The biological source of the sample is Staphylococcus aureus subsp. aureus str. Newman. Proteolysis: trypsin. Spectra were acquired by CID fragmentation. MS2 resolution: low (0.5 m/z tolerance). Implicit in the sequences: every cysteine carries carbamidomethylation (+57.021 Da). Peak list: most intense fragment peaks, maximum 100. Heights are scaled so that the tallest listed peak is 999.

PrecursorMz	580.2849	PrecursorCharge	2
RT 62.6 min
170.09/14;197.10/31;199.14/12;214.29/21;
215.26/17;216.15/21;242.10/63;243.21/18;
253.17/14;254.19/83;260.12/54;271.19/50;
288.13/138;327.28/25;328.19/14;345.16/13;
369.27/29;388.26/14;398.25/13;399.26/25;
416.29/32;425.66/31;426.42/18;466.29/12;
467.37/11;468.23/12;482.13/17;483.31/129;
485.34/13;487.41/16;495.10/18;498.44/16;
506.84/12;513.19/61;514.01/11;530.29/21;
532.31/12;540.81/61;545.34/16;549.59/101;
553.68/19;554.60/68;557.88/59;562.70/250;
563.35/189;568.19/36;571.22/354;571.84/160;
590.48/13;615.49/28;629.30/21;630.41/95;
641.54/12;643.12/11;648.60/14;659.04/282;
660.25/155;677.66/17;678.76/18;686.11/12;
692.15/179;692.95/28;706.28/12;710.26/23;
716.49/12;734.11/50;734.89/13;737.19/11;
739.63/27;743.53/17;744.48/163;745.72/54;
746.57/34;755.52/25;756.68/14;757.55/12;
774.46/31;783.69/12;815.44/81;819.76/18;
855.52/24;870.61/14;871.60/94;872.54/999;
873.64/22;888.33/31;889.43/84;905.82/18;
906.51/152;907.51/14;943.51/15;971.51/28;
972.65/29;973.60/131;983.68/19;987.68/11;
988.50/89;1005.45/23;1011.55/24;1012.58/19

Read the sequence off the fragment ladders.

Converting the precursor at m/z 580.2849 (2+) to neutral mass gives 1158.555 Da.

y ions, from the C-terminus, starting at water plus a proton (19.018):
y? 254.19: +235.17 = residues left unassigned
y? 369.27: +115.08 = D
y? 483.31: +114.04 = N
y? 630.41: +147.10 = F
y? 744.48: +114.07 = N
y? 815.44: +70.96 = A
y? 872.54: +57.10 = G
y? 973.60: +101.06 = T
Delta mass, final y ion to intact peptide (MH+): 185.96 = W

b ions, from the N-terminus, starting at a proton (1.007):
b2 288.13: +287.12 = a gap that could be M + R, or T + W
b? 416.29: +128.16 = a gap that could be K/Q, or A + G
b? 530.29: +114.00 = N
b? 906.51: +376.22 = residues left unassigned
b? 1005.45: +98.94 = V
Taking water and the last b ion from MH+ leaves 136.10 = residues left unassigned

What the steps support is WTGANFNDV[gap 136.10]; they leave the rest open.

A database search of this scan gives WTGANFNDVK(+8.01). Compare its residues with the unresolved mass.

136.10 Da is K(+8.01), whose residues add up to 136.109.
The peptide's calculated mass is 1158.555 Da.

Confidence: very strong
Interpreted peaks: 254.19 is y2, 369.27 is y3, 483.31 is y4, 630.41 is y5, 744.48 is y6, 815.44 is y7, 872.54 is y8, 973.60 is y9, 288.13 is b2, 416.29 is b4, 530.29 is b5, 906.51 is b8, 1005.45 is b9, 855.52 is y8-NH3, 271.19 is b2-NH3, 327.28 is b3-H2O, 513.19 is b5-NH3, 774.46 is b7-NH3, 889.43 is b8-NH3, 988.50 is b9-NH3, 260.12 is a2, 571.22 is p-H2O²⁺, 514.01 is b5-NH3 M+1, 873.64 is y8 M+1, 907.51 is b8 M+1